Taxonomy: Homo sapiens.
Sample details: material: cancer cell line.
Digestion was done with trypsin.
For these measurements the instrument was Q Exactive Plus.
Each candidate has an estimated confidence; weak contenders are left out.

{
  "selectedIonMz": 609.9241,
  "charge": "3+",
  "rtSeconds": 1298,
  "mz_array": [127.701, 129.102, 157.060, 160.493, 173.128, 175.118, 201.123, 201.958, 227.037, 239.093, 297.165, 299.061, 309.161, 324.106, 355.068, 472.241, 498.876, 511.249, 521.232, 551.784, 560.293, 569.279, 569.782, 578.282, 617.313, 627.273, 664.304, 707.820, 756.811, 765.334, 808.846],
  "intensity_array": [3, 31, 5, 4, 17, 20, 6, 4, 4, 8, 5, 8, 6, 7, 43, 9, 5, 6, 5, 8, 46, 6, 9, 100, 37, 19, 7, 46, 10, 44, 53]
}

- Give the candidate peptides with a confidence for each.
  LSDSGDPDKES(ph)PGC(cam)KR (0.99)

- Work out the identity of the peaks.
  175.118 is y1 | 617.313 is y5 | 309.161 is y5²⁺ | 521.232 is y8²⁺ | 627.273 is y10²⁺ | 756.811 is y13²⁺ | 201.123 is b2 | 472.241 is y8-H3PO4²⁺ | 578.282 is y10-H3PO4²⁺ | 664.304 is y12-H3PO4²⁺ | 707.820 is y13-H3PO4²⁺ | 765.334 is y14-H3PO4²⁺ | 808.846 is y15-H3PO4²⁺ | 173.128 is a2

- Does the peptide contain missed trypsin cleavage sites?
  Missed sites: 2, after K9 and K15.

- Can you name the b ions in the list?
  b2.